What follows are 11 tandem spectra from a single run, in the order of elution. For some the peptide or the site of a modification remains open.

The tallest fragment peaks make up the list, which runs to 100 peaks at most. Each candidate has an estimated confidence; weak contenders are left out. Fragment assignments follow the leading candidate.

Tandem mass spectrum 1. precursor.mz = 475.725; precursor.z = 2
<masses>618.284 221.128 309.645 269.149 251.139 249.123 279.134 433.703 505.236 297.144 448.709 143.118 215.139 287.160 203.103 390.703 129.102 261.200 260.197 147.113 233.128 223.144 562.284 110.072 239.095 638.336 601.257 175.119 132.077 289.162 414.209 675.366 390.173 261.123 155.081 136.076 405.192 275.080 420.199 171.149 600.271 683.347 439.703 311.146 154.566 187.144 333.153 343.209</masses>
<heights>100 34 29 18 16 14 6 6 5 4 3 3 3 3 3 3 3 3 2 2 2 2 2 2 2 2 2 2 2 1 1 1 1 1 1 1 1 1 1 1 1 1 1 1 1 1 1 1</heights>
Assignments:
147.113	y1
562.284	y5
675.366	y6
275.080	b2
129.102	y1-H2O
Sequence: NC(cam)IEQASK isolated at M+1
Posterior probability: 40%
Other candidates: anything else - 60%
Measured neutral mass: 949.435 Da (M+1 peak)

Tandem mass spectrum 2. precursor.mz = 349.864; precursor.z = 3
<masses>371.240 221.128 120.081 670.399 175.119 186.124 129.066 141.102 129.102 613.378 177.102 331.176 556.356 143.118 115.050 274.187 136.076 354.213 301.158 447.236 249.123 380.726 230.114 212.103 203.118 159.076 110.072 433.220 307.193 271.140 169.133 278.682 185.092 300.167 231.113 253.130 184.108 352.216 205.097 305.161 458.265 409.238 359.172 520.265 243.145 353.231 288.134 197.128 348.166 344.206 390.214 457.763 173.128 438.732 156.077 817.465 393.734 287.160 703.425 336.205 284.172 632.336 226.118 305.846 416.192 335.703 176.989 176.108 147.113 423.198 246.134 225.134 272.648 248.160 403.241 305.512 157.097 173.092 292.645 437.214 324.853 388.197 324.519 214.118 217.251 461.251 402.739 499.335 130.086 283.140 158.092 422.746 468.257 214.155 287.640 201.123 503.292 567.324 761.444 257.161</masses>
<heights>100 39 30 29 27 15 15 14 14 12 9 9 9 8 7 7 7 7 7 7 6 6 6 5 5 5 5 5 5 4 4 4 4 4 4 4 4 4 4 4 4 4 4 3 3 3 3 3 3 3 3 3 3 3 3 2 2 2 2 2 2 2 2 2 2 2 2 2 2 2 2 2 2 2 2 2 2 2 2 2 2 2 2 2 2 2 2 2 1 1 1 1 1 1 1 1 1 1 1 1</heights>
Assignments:
175.119	y1
274.187	y2
371.240	y3
186.124	y3++
613.378	y4
307.193	y4++
670.399	y5
335.703	y5++
817.465	y6
409.238	y6++
129.066	b2
230.114	b3
158.092	y1-NH3
257.161	y2-NH3
353.231	y3-H2O
354.213	y3-NH3
212.103	b3-H2O
359.172	b4-H2O
416.192	b5-H2O
169.133	int PV-CO
173.092	int AT
177.102	int FG-CO
197.128	int PV
205.097	int FG
221.128	int TF-CO
231.113	int TF-H2O
249.123	int TF
300.167	int GK(gg)
447.236	int FGK(gg)
120.081	imm. F
336.205	y5++ isotope
Sequence: GATFGK(gg)PVR isolated at M+1
Posterior probability: 99%
Formula: C46H75N15O13; Intensity explained: 61%; Measured neutral mass: 1046.570 Da (M+1 peak)

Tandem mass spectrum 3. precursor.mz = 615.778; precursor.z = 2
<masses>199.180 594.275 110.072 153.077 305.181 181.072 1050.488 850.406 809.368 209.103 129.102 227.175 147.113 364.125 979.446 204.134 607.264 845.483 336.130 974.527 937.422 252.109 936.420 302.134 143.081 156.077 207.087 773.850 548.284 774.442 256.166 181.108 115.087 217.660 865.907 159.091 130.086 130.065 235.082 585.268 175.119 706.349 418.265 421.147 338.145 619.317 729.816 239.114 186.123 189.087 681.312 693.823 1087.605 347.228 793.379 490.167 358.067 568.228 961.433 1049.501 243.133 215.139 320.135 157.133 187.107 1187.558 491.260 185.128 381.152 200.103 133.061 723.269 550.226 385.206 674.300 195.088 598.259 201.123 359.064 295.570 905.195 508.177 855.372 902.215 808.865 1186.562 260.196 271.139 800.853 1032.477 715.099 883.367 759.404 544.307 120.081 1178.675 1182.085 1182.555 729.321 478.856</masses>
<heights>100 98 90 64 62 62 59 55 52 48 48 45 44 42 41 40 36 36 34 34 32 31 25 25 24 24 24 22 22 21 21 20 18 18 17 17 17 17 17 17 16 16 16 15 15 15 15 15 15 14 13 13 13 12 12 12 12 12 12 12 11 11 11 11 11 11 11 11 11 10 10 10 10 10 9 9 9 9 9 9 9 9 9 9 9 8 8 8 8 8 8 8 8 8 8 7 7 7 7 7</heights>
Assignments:
147.113	y1
204.134	y2
305.181	y3
491.260	y4
548.284	y5
619.317	y6
706.349	y7
793.379	y8
850.406	y9
979.446	y10
1050.488	y11
181.072	b1
252.109	b2
381.152	b3
129.102	y1-H2O
130.086	y1-NH3
186.123	y2-H2O
187.107	y2-NH3
961.433	y10-H2O
1032.477	y11-H2O
153.077	a1
607.264	precursor-NH3++
110.072	imm. H
159.091	imm. W
Sequence: (carb)-HAEGSSAGWTGK
Posterior probability: 90%
Formula: C51H75N17O19; Intensity explained: 37%; Measured neutral mass: 1229.541 Da

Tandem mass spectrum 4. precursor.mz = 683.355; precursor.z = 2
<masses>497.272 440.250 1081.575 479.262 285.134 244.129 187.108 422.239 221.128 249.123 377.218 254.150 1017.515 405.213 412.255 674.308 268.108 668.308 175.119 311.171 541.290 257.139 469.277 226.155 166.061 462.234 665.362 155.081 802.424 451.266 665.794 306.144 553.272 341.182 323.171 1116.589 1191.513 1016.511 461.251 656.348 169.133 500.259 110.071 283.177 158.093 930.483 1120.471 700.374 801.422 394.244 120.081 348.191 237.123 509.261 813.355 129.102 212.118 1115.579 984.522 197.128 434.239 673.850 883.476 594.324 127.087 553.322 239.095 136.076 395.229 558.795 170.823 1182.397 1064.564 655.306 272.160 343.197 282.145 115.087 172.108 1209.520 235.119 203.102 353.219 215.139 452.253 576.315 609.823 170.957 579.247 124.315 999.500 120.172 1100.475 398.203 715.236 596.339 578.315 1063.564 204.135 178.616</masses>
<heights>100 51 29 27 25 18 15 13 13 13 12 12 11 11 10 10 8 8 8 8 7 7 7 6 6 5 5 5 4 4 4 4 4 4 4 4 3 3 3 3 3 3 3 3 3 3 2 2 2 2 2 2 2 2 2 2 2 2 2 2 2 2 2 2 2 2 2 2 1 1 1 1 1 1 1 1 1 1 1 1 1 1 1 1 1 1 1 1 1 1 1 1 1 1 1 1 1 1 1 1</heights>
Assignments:
175.119	y1
500.259	y4
700.374	y6
801.422	y7
1016.511	y9
1115.579	y10
249.123	b2
348.191	b3
158.093	y1-NH3
221.128	a2
110.071	imm. H
120.081	imm. F
802.424	y7 isotope
1017.515	y9 isotope
1116.589	y10 isotope
Sequence: TFVSQTSISHTR isolated at M+2
Posterior probability: 65%
Other candidates: anything else - 35%
Measured neutral mass: 1364.695 Da (M+2 peak)

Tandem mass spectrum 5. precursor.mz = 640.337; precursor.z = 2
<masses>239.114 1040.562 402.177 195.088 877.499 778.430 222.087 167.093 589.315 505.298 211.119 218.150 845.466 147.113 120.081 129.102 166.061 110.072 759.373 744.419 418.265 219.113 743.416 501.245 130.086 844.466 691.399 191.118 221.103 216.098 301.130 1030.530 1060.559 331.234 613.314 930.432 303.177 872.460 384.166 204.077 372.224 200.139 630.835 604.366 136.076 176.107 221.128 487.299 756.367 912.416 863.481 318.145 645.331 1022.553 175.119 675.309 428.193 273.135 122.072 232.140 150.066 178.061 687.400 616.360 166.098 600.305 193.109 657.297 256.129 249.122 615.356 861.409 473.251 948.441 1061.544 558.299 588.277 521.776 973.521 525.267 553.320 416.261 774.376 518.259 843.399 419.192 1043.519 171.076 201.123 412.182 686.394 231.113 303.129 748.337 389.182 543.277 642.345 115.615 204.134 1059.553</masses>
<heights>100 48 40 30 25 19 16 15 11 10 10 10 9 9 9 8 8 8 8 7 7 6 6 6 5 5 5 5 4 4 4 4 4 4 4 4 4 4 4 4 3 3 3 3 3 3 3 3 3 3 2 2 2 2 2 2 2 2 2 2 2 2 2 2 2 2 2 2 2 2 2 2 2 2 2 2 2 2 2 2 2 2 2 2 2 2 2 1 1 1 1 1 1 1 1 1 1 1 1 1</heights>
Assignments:
147.113	y1
218.150	y2
331.234	y3
418.265	y4
505.298	y5
604.366	y6
691.399	y7
778.430	y8
877.499	y9
1040.562	y10
589.315	y11++
239.114	b2
402.177	b3
501.245	b4
588.277	b5
675.309	b6
774.376	b7
861.409	b8
948.441	b9
129.102	y1-H2O
130.086	y1-NH3
200.139	y2-H2O
201.123	y2-NH3
1022.553	y10-H2O
221.103	b2-H2O
384.166	b3-H2O
657.297	b6-H2O
756.367	b7-H2O
843.399	b8-H2O
930.432	b9-H2O
1043.519	b10-H2O
211.119	a2
473.251	a4
630.835	precursor-H2O++
273.135	int HY-CO
301.130	int HY
110.072	imm. H
136.076	imm. Y
Sequence: THYVSSVSSLAK isolated at M+1
Posterior probability: 99%
Formula: C56H91N15O19; Intensity explained: 62%; Measured neutral mass: 1278.659 Da (M+1 peak)

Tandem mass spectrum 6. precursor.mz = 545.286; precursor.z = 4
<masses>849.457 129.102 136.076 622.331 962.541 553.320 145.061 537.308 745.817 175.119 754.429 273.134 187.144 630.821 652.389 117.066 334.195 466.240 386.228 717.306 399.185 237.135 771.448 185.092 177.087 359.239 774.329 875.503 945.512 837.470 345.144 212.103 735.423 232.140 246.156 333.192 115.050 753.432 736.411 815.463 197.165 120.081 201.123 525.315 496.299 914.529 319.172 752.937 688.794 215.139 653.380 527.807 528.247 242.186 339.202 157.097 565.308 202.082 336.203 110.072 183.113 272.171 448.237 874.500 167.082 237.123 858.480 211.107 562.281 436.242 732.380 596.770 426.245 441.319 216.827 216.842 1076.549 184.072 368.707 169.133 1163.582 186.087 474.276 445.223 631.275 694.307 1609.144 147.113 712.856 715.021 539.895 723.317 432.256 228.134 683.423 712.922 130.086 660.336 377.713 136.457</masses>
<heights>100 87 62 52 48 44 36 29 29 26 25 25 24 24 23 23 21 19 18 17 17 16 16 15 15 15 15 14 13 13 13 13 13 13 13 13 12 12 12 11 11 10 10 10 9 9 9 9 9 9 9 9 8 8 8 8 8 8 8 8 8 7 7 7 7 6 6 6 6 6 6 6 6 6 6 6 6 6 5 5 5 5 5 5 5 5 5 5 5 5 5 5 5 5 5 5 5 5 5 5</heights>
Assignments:
175.119	y1
232.140	y2
319.172	y3
432.256	y4
771.448	y6
386.228	y6++
858.480	y7
945.512	y8
1076.549	y9
1163.582	y10
630.821	y11++
426.245	b4
525.315	b5
653.380	b6
754.429	b7
377.713	b7++
753.432	y6-H2O
736.411	b7-H2O
368.707	b7-H2O++
136.076	imm. Y
Sequence: ARPTVQTYPSMSSPK(gg)ISGR isolated at M+1
Posterior probability: 99%
Formula: C92H153N29O30S; Intensity explained: 20%; Measured neutral mass: 2177.115 Da (M+1 peak)

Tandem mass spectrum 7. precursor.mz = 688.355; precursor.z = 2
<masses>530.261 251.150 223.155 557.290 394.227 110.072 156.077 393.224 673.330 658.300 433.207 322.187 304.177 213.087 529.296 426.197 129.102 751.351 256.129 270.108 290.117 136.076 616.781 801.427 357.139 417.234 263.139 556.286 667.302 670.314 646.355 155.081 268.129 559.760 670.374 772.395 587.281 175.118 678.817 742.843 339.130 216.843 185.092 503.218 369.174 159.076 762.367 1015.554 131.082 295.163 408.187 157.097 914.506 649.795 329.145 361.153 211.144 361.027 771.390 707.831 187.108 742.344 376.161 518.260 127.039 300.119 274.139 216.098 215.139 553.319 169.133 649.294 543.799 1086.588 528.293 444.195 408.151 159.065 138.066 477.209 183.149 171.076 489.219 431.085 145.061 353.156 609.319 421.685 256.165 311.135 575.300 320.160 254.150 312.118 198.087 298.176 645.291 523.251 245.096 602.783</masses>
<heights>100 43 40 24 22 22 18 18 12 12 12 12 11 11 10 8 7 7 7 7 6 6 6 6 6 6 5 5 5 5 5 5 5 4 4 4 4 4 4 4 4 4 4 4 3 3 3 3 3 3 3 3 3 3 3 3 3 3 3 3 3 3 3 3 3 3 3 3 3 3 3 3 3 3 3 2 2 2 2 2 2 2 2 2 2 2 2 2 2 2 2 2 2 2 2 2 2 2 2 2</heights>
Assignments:
156.077	y1
376.161	y3
477.209	y4
673.330	y6
801.427	y7
914.506	y8
1015.554	y9
1086.588	y10
543.799	y10++
609.319	y11++
159.076	b2
290.117	b3
361.153	b4
138.066	y1-H2O
444.195	b5-H2O
131.082	a2
110.072	imm. H
136.076	imm. Y
Sequence: SAMATIKPVTGYH
Posterior probability: 98%
Formula: C61H98N16O18S; Intensity explained: 16%; Measured neutral mass: 1374.695 Da

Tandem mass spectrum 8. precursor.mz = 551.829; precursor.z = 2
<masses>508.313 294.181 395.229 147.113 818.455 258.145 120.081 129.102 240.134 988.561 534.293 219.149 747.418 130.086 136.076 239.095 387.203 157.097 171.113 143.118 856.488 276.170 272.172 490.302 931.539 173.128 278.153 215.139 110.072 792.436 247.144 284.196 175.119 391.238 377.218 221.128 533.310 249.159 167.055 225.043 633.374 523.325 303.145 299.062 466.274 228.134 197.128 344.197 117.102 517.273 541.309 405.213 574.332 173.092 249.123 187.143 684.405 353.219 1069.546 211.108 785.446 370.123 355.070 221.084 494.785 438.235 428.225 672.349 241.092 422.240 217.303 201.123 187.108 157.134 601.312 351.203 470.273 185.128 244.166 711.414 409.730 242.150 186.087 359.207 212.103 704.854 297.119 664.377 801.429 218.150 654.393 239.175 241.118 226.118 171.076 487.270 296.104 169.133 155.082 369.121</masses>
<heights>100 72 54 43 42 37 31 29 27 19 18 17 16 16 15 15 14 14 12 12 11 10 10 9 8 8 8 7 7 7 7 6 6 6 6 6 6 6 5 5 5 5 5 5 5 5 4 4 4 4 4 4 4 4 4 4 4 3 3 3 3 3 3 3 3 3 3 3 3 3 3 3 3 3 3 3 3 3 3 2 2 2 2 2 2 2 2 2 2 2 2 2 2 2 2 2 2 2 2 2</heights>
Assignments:
147.113	y1
278.153	y2
391.238	y3
633.374	y4
747.418	y5
818.455	y6
409.730	y6++
931.539	y7
466.274	y7++
988.561	y8
494.785	y8++
171.113	b2
284.196	b3
711.414	b6
129.102	y1-H2O
130.086	y1-NH3
801.429	y6-NH3
143.118	a2
242.150	int GIA
428.225	int ANK(gg)
470.273	int NK(gg)L
487.270	int K(gg)LM
541.309	int IANK(gg)
601.312	int NK(gg)LM
Sequence: LGIANK(gg)LMK isolated at M+1
Posterior probability: 99%
Formula: C48H88N14O13S; Intensity explained: 27%; Measured neutral mass: 1101.643 Da (M+1 peak)

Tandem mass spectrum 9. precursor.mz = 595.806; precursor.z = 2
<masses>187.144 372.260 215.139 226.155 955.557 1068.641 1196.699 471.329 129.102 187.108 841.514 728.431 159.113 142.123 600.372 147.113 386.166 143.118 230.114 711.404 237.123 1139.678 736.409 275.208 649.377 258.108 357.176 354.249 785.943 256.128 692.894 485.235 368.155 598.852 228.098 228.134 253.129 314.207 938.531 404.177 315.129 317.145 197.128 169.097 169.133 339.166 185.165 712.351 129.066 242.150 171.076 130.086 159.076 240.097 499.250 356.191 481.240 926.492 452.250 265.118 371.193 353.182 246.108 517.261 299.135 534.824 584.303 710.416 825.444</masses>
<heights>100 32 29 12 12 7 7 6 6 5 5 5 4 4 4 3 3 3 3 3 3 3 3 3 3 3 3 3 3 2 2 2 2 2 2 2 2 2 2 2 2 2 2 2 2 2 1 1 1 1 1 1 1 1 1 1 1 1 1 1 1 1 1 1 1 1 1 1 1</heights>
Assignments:
253.129	y2
825.444	y8
926.492	y9
265.118	b2
237.123	a2
Sequence: TYTLTALSSPH
Posterior probability: 50%
Other candidates: anything else - 50%
Measured neutral mass: 1189.597 Da

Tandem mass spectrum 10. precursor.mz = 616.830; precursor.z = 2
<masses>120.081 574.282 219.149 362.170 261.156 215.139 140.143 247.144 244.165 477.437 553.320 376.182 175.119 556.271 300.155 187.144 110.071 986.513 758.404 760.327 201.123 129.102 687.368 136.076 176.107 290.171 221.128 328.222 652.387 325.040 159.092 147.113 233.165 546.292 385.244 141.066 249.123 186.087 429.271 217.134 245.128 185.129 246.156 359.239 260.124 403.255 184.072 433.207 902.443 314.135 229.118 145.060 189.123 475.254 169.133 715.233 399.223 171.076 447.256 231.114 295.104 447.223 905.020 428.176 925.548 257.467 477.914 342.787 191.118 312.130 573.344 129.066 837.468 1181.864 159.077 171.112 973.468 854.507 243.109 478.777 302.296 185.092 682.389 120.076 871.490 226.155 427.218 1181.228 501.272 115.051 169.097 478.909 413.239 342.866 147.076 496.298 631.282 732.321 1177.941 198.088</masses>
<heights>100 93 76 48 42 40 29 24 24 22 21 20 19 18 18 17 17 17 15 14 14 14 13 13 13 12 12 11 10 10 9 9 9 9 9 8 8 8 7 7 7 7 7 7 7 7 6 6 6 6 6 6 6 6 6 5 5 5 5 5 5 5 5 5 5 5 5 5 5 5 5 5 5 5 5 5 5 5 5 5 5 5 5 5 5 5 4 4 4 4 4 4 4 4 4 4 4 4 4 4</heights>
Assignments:
147.113	y1
261.156	y2
376.182	y3
574.282	y5
687.368	y6
758.404	y7
871.490	y8
986.513	y9
247.144	b2
362.170	b3
475.254	b4
546.292	b5
129.102	y1-H2O
556.271	y5-H2O
219.149	a2
185.129	int IA
201.123	int DI-CO
229.118	int DI
300.155	int DIA
314.135	int PTN(deam)
399.223	int VDIA
413.239	int DIAI
427.218	int IPTN(deam)
428.176	int PTN(deam)N
120.081	imm. F
Sequence: FVDIAIPTN(deam)NK
Posterior probability: 95%
Formula: C56H89N13O18; Intensity explained: 49%; Measured neutral mass: 1231.645 Da

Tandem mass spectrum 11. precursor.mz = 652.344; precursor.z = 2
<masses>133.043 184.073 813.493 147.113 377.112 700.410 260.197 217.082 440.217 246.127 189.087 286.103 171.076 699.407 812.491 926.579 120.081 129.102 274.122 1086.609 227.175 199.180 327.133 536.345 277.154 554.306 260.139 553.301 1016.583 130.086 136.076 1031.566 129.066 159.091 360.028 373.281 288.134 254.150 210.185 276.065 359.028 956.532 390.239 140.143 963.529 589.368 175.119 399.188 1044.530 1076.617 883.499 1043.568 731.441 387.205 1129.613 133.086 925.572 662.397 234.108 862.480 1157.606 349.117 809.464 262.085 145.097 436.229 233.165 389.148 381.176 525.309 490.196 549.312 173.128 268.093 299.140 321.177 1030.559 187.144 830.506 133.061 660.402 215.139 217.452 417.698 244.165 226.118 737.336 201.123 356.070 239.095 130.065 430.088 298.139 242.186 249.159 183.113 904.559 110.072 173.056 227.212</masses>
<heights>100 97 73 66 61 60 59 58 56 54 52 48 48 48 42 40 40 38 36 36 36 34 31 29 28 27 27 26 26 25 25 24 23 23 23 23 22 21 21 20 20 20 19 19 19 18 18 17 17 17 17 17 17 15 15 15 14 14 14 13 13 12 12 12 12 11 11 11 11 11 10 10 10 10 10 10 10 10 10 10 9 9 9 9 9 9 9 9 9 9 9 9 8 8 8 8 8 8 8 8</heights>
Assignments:
147.113	y1
260.197	y2
373.281	y3
536.345	y4
699.407	y5
812.491	y6
925.572	y7
217.082	b2
377.112	b3
490.196	b4
129.102	y1-H2O
130.086	y1-NH3
242.186	y2-H2O
189.087	a2
349.117	a3
387.205	int C(cam)LI
389.148	int DC(cam)L
390.239	int LIY
440.217	int IYY
553.301	int LIYY
133.043	imm. C(cam)
136.076	imm. Y
554.306	int LIYY isotope
700.410	y5 isotope
813.493	y6 isotope
926.579	y7 isotope
Sequence: TDC(cam)LIYYLLK isolated at M+2
Posterior probability: 90%
Formula: C61H96N12O17S; Intensity explained: 42%; Measured neutral mass: 1302.673 Da (M+2 peak)

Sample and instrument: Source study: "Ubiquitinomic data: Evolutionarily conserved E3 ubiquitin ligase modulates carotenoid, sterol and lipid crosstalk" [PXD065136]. The sample was sourced from Phaffia rhodozyma. The sample: strain: CBS 6938; genotype: wild type; material: cells; time: 12 h culture; extract: K-ε-GG ubiquitin remnant peptide enrichment. The digestion used trypsin. Instrument: Q Exactive HF-X; fragmentation: HCD.